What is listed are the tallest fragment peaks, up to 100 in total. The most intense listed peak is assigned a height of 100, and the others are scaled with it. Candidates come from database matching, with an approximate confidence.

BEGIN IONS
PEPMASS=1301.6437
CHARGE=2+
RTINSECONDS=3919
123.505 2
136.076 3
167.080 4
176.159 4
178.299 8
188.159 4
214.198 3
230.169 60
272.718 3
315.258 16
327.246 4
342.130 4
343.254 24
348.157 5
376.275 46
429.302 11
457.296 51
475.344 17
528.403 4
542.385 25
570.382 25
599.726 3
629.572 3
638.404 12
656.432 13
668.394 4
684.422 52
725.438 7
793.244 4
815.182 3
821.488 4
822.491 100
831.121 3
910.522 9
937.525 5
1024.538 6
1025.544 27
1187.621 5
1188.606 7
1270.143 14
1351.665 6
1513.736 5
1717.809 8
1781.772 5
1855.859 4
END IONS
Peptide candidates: {"(tmt)-LNINPEDGM(ox)ADYSDPSYVK(tmt)": "very high, 99%"}
Chemical formula: C108[13C]8H178N24[15N]2O39S; Mass error: +2.1 ppm; Explained intensity: 83%; Precursor neutral mass: 2601.273 Da
Annotation: 376.275 is y1 | 475.344 is y2 | 638.404 is y3 | 725.438 is y4 | 822.491 is y5 | 937.525 is y6 | 1187.621 is y8 | 343.254 is b1 | 457.296 is b2 | 570.382 is b3 | 684.422 is b4 | 910.522 is b6 | 1025.544 is b7 | 1513.736 is y12-CH4SO | 1351.665 is b11-CH4SO | 315.258 is a1 | 429.302 is a2 | 542.385 is a3 | 656.432 is a4 | 342.130 is int. PED | 348.157 is int. PSY | 136.076 is imm(Y) | 230.169 is intact tag

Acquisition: Species in the dataset: Homo sapiens and Mus musculus. Conditions of this sample: method: TMT isobaric labelling, high pH reversed-phase fractionation, nanoLC-MS/MS DDA; fraction: fraction 10. The protease used was trypsin. Fragmentation by HCD.